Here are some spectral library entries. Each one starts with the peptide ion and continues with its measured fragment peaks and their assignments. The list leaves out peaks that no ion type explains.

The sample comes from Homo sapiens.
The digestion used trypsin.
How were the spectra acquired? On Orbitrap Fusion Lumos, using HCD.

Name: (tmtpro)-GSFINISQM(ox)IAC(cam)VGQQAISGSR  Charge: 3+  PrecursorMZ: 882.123
	175.119	132 <y1>
	216.098	86 <SQ internal>
	276.101	68 <QM(ox) internal>
	319.172	156 <y3>
	363.133	100 <SQM(ox) internal>
	406.204	518 <y4>
	449.268	90 <b2>
	519.288	169 <y5>
	590.325	188 <y6>
	596.337	476 <b3>
	709.420	469 <b4>
	718.383	172 <y7>
	823.463	1000 <b5>
	846.442	121 <y8>
	903.463	892 <y9>
	908.553	68 <a6>
	936.547	565 <b6>
	1002.532	329 <y10>
	1005.568	101 <b7-H2O>
	1023.579	236 <b7>
	1133.626	68 <b8-H2O>
	1151.638	145 <b8>
	1162.562	589 <y11>
	1233.600	723 <y12>
	1298.673	85 <b9>
	1346.682	193 <y13>
	1347.686	195 <y13+i>
	1429.721	76 <y14-CH4SO>
Reliability: 99%